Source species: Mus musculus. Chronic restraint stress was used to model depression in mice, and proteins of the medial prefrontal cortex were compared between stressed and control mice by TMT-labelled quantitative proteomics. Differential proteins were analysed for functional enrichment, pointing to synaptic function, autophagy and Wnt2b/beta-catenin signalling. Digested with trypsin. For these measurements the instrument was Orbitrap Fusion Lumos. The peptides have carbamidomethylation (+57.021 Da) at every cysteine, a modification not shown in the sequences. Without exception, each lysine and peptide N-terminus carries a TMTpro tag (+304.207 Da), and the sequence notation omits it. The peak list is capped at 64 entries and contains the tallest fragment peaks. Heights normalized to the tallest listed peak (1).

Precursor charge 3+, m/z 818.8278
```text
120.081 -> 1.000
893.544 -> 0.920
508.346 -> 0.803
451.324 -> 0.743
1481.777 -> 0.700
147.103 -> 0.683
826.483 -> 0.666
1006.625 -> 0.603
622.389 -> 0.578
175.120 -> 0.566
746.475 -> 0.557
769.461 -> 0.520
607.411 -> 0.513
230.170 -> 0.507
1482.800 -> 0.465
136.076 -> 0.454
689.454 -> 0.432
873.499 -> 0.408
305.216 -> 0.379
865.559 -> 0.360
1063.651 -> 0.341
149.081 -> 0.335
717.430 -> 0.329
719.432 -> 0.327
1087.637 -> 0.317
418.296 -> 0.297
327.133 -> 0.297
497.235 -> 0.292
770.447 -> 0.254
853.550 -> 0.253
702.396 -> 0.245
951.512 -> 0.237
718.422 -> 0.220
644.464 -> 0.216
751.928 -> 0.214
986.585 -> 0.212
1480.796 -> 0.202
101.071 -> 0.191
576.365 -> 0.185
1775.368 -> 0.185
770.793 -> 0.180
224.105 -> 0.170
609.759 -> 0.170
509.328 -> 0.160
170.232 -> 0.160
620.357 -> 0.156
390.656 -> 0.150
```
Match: TGLLGFIGPDNLVFVVGK (99%)
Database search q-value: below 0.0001 | Precursor neutral mass: 2453.462 Da
Ions assigned:
```text
120.081 -> 1.000 imm F
893.544 -> 0.920 b6
508.346 -> 0.803 y2
451.324 -> 0.743 y1
1481.777 -> 0.700 n/a
147.103 -> 0.683 n/a
826.483 -> 0.666 n/a
1006.625 -> 0.603 b7
622.389 -> 0.578 n/a
175.120 -> 0.566 n/a
746.475 -> 0.557 b5
769.461 -> 0.520 n/a
607.411 -> 0.513 y3
230.170 -> 0.507 n/a
1482.800 -> 0.465 n/a
136.076 -> 0.454 n/a
689.454 -> 0.432 b4
873.499 -> 0.408 n/a
305.216 -> 0.379 intact tag
865.559 -> 0.360 n/a
1063.651 -> 0.341 b8
149.081 -> 0.335 n/a
717.430 -> 0.329 n/a
719.432 -> 0.327 n/a
1087.637 -> 0.317 n/a
418.296 -> 0.297 n/a
327.133 -> 0.297 int PDN
497.235 -> 0.292 n/a
770.447 -> 0.254 n/a
853.550 -> 0.253 y5
702.396 -> 0.245 n/a
951.512 -> 0.237 n/a
718.422 -> 0.220 n/a
644.464 -> 0.216 n/a
751.928 -> 0.214 n/a
986.585 -> 0.212 n/a
1480.796 -> 0.202 n/a
101.071 -> 0.191 n/a
576.365 -> 0.185 b3
1775.368 -> 0.185 n/a
770.793 -> 0.180 n/a
224.105 -> 0.170 n/a
609.759 -> 0.170 n/a
509.328 -> 0.160 n/a
170.232 -> 0.160 n/a
620.357 -> 0.156 n/a
390.656 -> 0.150 n/a
```